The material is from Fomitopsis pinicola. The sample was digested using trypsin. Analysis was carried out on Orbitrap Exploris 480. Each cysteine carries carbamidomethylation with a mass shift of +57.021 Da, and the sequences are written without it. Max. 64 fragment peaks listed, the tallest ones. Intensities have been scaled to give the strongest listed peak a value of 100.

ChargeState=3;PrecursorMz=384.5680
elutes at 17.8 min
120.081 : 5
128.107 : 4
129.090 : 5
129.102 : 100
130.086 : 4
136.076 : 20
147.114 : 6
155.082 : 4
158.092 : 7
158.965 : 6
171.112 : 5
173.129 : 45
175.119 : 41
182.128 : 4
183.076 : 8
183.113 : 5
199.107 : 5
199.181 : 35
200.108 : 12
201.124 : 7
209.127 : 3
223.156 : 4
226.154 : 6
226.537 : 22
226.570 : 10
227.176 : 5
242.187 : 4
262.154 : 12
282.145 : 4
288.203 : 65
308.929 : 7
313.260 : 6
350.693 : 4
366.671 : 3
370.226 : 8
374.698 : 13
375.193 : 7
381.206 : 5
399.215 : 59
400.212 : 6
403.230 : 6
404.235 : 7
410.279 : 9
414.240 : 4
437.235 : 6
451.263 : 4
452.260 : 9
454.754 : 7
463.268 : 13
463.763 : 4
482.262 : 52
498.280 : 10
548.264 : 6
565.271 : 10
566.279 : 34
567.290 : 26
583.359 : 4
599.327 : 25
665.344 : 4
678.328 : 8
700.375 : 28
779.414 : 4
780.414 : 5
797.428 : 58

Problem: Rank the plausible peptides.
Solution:
* IIKPTTVHSR 0.99

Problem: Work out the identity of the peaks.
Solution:
158.092	y1-NH3
175.119	y1
199.181	a2
200.108	y3++
227.176	b2
262.154	y2
350.693	y6++
381.206	y3-H2O
399.215	y3
454.754	y8-NH3++
463.268	y8++
498.280	y4
599.327	y5
700.375	y6
779.414	y7-H2O
780.414	y7-NH3
797.428	y7

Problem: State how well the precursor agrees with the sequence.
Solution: The expected m/z is 384.5680, making the error -0.1 ppm.

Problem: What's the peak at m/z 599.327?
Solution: Ion: y5. m/z: 599.327. Corresponds to the last 5 residues (TVHSR), charge 1+.

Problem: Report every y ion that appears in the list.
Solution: y1, y2, y3, y4, y5, y6, y7 and y8.

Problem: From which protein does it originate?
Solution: Ribosomal protein L19 (FOMPIDRAFT_1024798, S8F8X1, Fomitopsis schrenkii), residues 51 to 60.